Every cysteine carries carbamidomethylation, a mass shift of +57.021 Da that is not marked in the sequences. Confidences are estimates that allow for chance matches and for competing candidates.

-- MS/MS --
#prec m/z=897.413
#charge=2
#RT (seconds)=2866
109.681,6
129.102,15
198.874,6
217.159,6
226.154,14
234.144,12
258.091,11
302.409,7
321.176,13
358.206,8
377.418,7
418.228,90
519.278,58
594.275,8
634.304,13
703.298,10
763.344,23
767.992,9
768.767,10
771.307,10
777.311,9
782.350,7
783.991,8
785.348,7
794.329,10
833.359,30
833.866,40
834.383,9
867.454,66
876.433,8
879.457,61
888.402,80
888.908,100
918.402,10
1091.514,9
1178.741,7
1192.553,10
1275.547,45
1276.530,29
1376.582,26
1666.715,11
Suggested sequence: KPCSETSQIEDTPSSK, confident, 99%
Modifications: only the fixed ones; Elemental formula: C72H120N20O31S; Share of listed intensity explained: 67%; Protein: Microtubule-associated protein 4 (MAP4, P27816); Protein positions: 65-80; Neutral mass: 1792.811 Da
Identified fragments:
y2	234.144
y3	321.176
y4	418.228
y5	519.278
y6	634.304
y7	763.344
y8	876.433
y10	1091.514
y11	1192.553
y15^2	833.359
b2	226.154
b6	703.298
b8	918.402
b11	1275.547
b12	1376.582
y1-18	129.102
parent-18^2	888.402
parent-17^2	888.908
int PC	258.091
y15^2 iso1	833.866

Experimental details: The sample analysed here came from Homo sapiens. Sample conditions: material: colorectal tissue, microdissected cells (FFPE); clinical group: normal mucosa. Peptides were generated by digestion with trypsin. Fragmentation technique: HCD.